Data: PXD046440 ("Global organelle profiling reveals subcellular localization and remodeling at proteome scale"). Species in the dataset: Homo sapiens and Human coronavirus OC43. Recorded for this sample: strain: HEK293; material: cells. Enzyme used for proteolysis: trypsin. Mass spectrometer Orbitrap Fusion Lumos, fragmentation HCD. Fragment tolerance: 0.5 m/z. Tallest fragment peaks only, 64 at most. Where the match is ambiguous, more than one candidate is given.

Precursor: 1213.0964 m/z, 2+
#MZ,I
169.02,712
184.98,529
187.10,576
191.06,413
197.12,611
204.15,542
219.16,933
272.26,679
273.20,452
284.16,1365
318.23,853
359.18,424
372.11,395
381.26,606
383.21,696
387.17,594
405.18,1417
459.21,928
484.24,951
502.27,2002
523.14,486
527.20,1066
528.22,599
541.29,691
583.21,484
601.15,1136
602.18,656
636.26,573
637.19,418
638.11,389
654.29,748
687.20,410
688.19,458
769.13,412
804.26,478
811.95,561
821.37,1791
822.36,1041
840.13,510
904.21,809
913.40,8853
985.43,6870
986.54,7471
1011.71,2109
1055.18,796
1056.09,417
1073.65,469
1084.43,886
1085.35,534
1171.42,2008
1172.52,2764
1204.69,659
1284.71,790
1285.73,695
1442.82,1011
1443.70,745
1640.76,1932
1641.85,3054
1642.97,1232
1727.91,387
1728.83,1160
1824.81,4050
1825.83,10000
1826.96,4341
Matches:
* SMVSPVPSPTGTISVPNSC[+57.0215]PASPR (very strong, 99%)
Molecular formula: C102H169N29O35S2
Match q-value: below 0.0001
Source protein: Forkhead box protein K1 (FOXK1, P85037)
Residues the ladder does not order: S1-M2, P9-T10, G11-T12, P16-S18, P20-A21, P23-R24
Peak annotations: 191.06 is a2, 219.16 is b2, 272.26 is y2, 318.23 is b3, 359.18 is y3, 387.17 is b4-H2O, 405.18 is b4, 484.24 is b5-H2O, 502.27 is b5, 527.20 is y5, 583.21 is b6-H2O, 601.15 is b6, 687.20 is y6, 811.95 is y16-H2O²⁺, 821.37 is y16²⁺, 904.21 is y18-H2O²⁺, 913.40 is y18²⁺, 985.43 is y9, 1084.43 is y10, 1085.35 is y10 isotope, 1171.42 is y11, 1284.71 is y12, 1285.73 is y12 isotope, 1442.82 is y14, 1443.70 is y14 isotope, 1640.76 is y16, 1727.91 is y17, 1824.81 is y18